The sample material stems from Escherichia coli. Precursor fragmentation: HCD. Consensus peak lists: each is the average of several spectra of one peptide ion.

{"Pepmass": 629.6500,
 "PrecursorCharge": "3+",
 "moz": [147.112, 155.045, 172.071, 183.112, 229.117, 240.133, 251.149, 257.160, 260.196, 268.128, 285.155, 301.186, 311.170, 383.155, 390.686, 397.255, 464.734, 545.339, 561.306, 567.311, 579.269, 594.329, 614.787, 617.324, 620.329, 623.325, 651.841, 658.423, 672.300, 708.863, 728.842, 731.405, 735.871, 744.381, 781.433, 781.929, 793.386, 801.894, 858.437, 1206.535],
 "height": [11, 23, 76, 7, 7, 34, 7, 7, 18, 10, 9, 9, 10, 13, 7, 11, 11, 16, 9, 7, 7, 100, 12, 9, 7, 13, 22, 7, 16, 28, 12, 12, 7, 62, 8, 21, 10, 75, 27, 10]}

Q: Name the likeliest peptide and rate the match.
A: GNLDANN[Deamidated]YRTGIAEHIK 98%

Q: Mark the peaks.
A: 594.329 -> y(10)++; 172.071 -> b(2)+; 801.894 -> y(14)++; 744.381 -> y(13)++; 708.863 -> y(12)++; 858.437 -> y(15)++; 155.045 -> b(2)-NH3+; 651.841 -> y(11)++; 260.196 -> y(2)+; 383.155 -> b(4)-NH3+; 147.112 -> y(1)+; 397.255 -> y(3)+; 793.386 -> y(14)-NH3++; 268.128 -> b(3)-NH3+; 285.155 -> b(3)+; 735.871 -> y(13)-NH3++; 229.117 -> int LD; 251.149 -> int HI; 257.160 -> a(3)+

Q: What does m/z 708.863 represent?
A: m/z 708.863 is labelled y(12)++, which refers to the last 12 residues (NNYRTGIAEHIK), charge 2+.

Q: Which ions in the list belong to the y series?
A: y1, y2, y3, y10, y11, y12, y13, y14 and y15.